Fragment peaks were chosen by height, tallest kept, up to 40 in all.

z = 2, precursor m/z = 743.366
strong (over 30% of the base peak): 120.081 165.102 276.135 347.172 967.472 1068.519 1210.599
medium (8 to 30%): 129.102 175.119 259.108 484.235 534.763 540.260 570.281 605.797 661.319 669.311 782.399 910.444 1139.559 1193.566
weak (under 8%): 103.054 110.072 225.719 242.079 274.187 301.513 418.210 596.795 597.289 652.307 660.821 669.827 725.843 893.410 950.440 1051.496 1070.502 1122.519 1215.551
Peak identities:
120.081 → imm. F
276.135 → b2
1210.599 → y11
1068.519 → y9
967.472 → y8
347.172 → b3
1139.559 → y10
605.797 → y11^2+
782.399 → y6
259.108 → b2-NH3
669.311 → y5
661.319 → y12-NH3^2+
540.260 → y4
175.119 → y1
910.444 → y7
534.763 → y9^2+
570.281 → y10^2+
1193.566 → y11-NH3
484.235 → y8^2+
950.440 → y8-NH3
1051.496 → y9-NH3
660.821 → y12-H2O^2+
1122.519 → y10-NH3
597.289 → y11-NH3^2+
669.827 → y12^2+
110.072 → imm. H
596.795 → y11-H2O^2+
418.210 → b4
893.410 → y7-NH3
Assignment: FQAATGQLENH[Carbamidomethyl]GR, probability 70%; alternatively something unlisted, probability 30%

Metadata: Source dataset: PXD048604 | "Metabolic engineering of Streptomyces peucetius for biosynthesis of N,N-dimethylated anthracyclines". Taxonomy: Streptomyces peucetius subsp. caesius. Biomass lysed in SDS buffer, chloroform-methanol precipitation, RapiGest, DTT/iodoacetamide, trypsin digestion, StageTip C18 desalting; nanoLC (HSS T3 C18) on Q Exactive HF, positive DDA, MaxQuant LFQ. The digestion used trypsin. Fragmentation was carried out by HCD, with Q Exactive HF as the instrument.